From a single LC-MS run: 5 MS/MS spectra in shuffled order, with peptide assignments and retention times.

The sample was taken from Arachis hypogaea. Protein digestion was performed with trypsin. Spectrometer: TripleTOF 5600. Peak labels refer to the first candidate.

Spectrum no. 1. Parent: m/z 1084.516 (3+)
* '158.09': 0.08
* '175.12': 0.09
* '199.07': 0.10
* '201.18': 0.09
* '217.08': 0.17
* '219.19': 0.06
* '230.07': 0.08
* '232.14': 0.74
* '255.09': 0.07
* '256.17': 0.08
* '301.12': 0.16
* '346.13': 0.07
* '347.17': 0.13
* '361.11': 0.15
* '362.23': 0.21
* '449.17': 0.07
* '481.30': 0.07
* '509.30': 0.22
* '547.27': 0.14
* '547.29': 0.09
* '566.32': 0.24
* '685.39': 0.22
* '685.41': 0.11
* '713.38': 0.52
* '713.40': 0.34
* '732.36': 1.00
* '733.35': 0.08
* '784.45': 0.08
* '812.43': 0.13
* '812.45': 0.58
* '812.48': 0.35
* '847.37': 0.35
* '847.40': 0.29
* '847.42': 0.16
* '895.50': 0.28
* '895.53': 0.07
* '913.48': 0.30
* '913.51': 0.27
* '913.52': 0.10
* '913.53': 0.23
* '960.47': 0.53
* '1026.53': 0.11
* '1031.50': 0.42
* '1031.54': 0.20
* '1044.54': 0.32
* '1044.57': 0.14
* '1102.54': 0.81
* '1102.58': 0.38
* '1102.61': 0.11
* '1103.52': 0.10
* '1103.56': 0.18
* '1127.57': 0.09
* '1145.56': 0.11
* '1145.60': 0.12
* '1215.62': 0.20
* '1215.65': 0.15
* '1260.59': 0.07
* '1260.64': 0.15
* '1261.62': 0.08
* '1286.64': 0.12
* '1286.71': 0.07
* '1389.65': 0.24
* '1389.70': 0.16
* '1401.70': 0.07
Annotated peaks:
y1	175.12
y2	232.14
y3	347.17
y5	547.29
y7	732.36
y8	847.40
y9	960.47
y10	1031.50
y11	1102.54
y12	1215.62
y14	1401.70
b1	362.23
b2	509.30
b3	566.32
b4	713.40
b5	812.45
b6	913.51
b7	1044.54
b8	1145.60
b9	1260.64
b10	1389.65
y1-17	158.09
b6-18	895.50
b7-18	1026.53
b8-18	1127.57
a2	481.30
TD-18 internal	199.07
TD internal	217.08
MND internal	361.11
TMTD internal	449.17
Candidates, best first: {"[iTRAQ8plex]-GFGFVTMTDESEMNDAIAALDGQSLDGR": "high"}
RT: 57.2 min

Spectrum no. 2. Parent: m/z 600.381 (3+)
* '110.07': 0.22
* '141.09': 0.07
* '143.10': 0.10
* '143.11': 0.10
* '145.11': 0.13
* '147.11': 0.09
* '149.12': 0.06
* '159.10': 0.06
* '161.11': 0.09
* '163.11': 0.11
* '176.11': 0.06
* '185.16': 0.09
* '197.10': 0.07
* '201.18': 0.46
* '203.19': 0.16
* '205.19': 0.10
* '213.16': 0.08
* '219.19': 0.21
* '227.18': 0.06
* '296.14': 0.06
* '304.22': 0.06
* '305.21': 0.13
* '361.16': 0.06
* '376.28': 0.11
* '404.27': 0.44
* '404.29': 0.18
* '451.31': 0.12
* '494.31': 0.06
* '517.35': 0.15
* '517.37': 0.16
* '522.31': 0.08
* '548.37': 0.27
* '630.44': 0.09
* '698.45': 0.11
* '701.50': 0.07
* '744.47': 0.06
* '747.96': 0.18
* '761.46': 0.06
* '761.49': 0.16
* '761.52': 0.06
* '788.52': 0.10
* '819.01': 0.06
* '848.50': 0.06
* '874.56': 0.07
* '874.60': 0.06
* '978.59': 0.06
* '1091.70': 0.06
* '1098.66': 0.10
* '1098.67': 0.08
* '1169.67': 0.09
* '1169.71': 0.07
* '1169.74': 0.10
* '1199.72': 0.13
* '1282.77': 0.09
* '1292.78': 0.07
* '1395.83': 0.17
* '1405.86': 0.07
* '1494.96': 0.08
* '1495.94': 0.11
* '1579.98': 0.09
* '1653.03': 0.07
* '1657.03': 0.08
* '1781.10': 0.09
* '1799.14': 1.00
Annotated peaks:
y1	451.31
y2	548.37
y4	761.49
y5	874.56
y7	1098.66
y8	1169.71
y9	1282.77
y10(2+)	698.45
b1	404.27
b2	517.37
b3	630.44
b4	701.50
b5	788.52
y4-17	744.47
a1	376.28
precursor	1799.14
immonium H	110.07
tag ion	305.21
Candidates, best first: {"[iTRAQ8plex]-VILASHLGRPK[iTRAQ8plex]": "high"}
RT: 16.4 min

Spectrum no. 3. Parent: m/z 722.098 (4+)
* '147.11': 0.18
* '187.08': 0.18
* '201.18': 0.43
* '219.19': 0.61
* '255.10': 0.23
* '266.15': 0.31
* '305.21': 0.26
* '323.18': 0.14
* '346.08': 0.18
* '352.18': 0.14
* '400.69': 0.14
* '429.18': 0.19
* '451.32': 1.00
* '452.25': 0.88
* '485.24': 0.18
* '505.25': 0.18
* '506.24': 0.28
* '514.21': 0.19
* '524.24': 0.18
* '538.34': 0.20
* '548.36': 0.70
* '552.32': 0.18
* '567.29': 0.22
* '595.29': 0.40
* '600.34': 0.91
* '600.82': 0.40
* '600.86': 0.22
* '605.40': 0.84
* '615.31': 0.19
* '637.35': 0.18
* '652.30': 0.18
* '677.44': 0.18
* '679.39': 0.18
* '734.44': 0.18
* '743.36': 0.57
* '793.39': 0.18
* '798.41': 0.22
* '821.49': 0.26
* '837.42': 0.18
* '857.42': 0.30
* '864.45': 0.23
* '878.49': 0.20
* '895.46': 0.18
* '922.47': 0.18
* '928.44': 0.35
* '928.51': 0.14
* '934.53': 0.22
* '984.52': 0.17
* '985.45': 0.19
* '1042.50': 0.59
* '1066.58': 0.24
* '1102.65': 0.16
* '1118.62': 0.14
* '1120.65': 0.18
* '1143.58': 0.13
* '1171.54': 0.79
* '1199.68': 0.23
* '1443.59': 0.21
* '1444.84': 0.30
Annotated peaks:
y1	451.32
y2	548.36
y3	605.40
y8	934.53
y11	1199.68
y11(2+)	600.34
y17(2+)	922.47
b1	452.25
b2	615.31
b3	743.36
b5	857.42
b6	928.44
b8	1042.50
b9	1171.54
b6-64	864.45
tag ion	305.21
Candidates, best first: {"[iTRAQ8plex]-M[Oxidation]YQGGAGGEVDDDAPPAGGSGAGPK[iTRAQ8plex]": "high"}
RT: 8.9 min

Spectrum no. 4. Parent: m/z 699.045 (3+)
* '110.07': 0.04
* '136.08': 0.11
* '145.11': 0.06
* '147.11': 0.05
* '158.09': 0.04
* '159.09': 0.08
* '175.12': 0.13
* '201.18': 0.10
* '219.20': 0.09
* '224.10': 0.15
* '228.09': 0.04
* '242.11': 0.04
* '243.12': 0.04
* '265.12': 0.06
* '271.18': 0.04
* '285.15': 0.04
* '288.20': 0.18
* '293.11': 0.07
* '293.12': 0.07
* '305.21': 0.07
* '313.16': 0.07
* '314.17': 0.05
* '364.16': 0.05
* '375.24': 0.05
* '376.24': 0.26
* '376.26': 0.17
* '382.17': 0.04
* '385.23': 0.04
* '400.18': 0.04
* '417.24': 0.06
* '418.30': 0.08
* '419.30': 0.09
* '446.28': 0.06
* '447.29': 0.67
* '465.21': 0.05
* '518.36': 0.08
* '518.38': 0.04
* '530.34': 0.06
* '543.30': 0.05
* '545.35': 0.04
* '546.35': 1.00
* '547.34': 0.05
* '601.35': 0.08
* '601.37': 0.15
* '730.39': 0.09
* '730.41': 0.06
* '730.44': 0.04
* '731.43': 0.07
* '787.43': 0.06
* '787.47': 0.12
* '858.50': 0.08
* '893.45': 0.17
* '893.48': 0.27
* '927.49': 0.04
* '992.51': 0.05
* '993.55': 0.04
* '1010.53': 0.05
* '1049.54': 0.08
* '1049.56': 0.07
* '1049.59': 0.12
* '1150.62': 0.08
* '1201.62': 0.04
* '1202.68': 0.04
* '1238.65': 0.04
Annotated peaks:
y1	175.12
y2	288.20
y3	417.24
y5	601.37
y6	730.41
y7	893.48
y9	1049.56
y10	1150.62
b2	447.29
b3	546.35
b5	730.44
b6	787.47
b7	858.50
b11	1202.68
y1-17	158.09
y2-17	271.18
a3	518.36
EAL internal	314.17
PSGAS internal	400.18
immonium Y	136.08
tag ion	305.21
Candidates, best first: {"[iTRAQ8plex]-AAVPSGASTGVYEALELR": "high"}
RT: 36.7 min

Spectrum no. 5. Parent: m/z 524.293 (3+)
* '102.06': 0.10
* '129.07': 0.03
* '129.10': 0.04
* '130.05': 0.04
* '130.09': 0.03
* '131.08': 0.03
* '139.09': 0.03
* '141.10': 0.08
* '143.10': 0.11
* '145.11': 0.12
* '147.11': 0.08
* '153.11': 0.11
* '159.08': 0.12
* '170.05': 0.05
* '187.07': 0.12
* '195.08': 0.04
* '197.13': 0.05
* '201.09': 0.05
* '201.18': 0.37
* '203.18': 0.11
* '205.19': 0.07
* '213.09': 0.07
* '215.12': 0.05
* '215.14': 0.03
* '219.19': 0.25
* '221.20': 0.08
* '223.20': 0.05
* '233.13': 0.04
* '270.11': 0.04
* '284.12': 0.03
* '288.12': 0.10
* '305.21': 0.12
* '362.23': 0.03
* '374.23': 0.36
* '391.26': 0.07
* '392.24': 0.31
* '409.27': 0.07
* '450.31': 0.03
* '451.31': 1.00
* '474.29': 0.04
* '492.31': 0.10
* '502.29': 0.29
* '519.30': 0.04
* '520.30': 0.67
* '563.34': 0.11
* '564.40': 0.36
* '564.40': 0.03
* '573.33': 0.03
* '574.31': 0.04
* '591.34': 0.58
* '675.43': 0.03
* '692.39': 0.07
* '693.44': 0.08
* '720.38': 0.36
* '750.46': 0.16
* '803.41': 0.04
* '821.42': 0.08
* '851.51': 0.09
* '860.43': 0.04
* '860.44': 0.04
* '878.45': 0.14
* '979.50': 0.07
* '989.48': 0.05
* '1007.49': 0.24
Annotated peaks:
y1	451.31
y2	564.40
y3	693.44
y4	750.46
y5	851.51
b1	392.24
b2	520.30
b3	591.34
b4	720.38
b5	821.42
b6	878.45
b7	1007.49
y3-18	675.43
b2-18	502.29
b3-18	573.33
b3-17	574.31
b5-18	803.41
b6-18	860.44
b7-18	989.48
a2	492.31
a3	563.34
a4	692.39
a7	979.50
TG internal	159.08
GE internal	187.07
tag ion	305.21
Candidates, best first: {"[iTRAQ8plex]-SQAETGEIK[iTRAQ8plex]": "high"}
RT: 5.5 min